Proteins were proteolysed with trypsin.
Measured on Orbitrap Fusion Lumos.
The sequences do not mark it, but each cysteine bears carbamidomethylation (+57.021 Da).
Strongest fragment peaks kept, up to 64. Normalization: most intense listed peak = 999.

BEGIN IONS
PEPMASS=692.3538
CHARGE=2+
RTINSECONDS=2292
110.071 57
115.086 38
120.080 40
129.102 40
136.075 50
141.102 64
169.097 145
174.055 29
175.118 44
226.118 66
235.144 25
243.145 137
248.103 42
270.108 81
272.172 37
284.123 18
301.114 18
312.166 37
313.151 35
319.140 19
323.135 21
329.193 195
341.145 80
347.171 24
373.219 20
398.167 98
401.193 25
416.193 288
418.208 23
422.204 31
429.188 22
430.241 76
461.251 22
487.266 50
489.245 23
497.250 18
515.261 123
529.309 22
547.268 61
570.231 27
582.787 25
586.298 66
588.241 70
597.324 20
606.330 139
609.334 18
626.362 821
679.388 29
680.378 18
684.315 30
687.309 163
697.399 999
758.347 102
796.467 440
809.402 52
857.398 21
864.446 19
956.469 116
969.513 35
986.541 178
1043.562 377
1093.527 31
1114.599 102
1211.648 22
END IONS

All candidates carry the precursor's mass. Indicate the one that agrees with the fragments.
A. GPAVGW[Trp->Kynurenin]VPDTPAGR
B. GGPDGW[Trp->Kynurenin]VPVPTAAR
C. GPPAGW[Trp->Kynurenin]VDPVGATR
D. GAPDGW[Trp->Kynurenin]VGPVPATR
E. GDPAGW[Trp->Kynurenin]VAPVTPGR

GDPAGW[Trp->Kynurenin]VAPVTPGR, listed as E.

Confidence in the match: 90%
Peak assignments:
| m/z | ion |
|---|---|
| 141.10 | PA-CO internal |
| 169.10 | PA internal |
| 175.12 | y1 |
| 226.12 | PAG internal |
| 248.10 | GW[Trp->Kynurenin] internal |
| 270.11 | b3 |
| 284.12 | DPA internal |
| 312.17 | y3-NH3 |
| 313.15 | a4 |
| 319.14 | AGW[Trp->Kynurenin] internal |
| 323.14 | b4-H2O |
| 329.19 | y3 |
| 341.15 | b4 |
| 347.17 | GW[Trp->Kynurenin]V internal |
| 398.17 | b5 |
| 416.19 | PAGW[Trp->Kynurenin] internal |
| 418.21 | AGW[Trp->Kynurenin]V internal |
| 430.24 | y4 |
| 515.26 | PAGW[Trp->Kynurenin]V internal |
| 529.31 | y5 |
| 570.23 | b6-H2O |
| 586.30 | PAGW[Trp->Kynurenin]VA internal |
| 588.24 | b6 |
| 597.32 | y12-H2O++ |
| 606.33 | y12++ |
| 609.33 | y6-NH3 |
| 626.36 | y6 |
| 679.39 | y7-H2O |
| 680.38 | y7-NH3 |
| 687.31 | b7 |
| 697.40 | y7 |
| 758.35 | b8 |
| 796.47 | y8 |
| 969.51 | y9-NH3 |
| 986.54 | y9 |
| 1043.56 | y10 |
| 1114.60 | y11 |
| 1211.65 | y12 |